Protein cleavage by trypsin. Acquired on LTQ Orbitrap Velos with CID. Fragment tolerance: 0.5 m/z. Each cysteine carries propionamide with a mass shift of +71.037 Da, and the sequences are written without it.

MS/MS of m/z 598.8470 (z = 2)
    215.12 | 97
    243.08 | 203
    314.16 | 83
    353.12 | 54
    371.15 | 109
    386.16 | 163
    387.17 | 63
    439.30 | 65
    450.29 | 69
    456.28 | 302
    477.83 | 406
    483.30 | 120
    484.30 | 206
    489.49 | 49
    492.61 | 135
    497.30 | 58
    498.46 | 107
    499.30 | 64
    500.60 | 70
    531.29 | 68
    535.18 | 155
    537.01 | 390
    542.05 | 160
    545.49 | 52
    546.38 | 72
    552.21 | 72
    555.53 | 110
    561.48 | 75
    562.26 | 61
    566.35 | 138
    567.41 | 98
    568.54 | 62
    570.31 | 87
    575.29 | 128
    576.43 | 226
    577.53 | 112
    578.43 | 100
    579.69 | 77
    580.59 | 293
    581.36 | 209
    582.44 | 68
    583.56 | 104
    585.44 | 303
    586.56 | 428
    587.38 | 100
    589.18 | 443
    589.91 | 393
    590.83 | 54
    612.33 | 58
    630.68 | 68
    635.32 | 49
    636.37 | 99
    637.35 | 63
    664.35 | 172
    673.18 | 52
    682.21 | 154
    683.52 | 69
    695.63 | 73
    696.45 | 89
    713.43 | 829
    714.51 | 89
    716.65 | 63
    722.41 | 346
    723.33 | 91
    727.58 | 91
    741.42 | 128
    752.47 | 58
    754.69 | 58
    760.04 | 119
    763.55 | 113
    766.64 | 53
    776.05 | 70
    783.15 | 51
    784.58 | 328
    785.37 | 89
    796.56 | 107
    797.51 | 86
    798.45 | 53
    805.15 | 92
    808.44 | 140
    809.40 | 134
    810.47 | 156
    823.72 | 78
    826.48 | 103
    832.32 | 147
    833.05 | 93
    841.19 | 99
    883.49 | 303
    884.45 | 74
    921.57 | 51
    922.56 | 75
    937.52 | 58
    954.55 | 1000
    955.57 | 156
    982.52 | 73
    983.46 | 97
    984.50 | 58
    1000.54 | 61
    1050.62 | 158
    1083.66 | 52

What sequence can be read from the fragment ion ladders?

The precursor sits at m/z 598.8470 with charge 2+, so the neutral mass is 1195.679 Da.

With water plus a proton (19.018) as the starting point, the y ladder from the C-terminus reads:
y? 456.28: +437.26 = residues left unassigned
y? 585.44: +129.16 = E
y? 713.43: +127.99 = K/Q
y? 826.48: +113.05 = L/I
y? 883.49: +57.01 = G
y? 954.55: +71.06 = A
y? 1083.66: +129.11 = E
End of the y ladder to MH+: 113.03 = L/I

b ions in order from the N-terminus, measured from a proton (1.007):
b2 243.08: +242.07 = a gap, perhaps E + L/I, or K/Q + N
b3 314.16: +71.08 = A
b4 371.15: +56.99 = G
b5 484.30: +113.15 = L/I
b6 612.33: +128.03 = K/Q
b7 741.42: +129.09 = E
b? 1050.62: +309.20 = residues left unassigned
The gap from the last b ion to the whole peptide (MH+, less water) is 128.06, which corresponds to K/Q

Reading, N- to C-terminus: LEAGL(K/Q)E<gap 309.20>(K/Q) (unresolved stretches are given as masses). L stands for leucine or isoleucine, which have the same mass.

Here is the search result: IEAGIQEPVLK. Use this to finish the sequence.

309.20 Da is PVL, whose residues add up to 309.205.
Calculated mass 1195.681 Da; observed 1195.679 Da.

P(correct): 0.99
Peak identities:
* 954.55 = y9
* 713.43 = y6
* 477.83 = y9²⁺
* 589.91 = precursor-H2O²⁺
* 585.44 = y5
* 883.49 = y8
* 456.28 = y4
* 484.30 = b5
* 243.08 = b2
* 1050.62 = b10
* 955.57 = y9 iso1
* 810.47 = a8
* 741.42 = b7
* 371.15 = b4
* 826.48 = y7
* 215.12 = a2
* 714.51 = y6 iso1
* 314.16 = b3
* 884.45 = y8 iso1
* 439.30 = y4-NH3
* 612.33 = b6
* 353.12 = b4-H2O
* 1083.66 = y10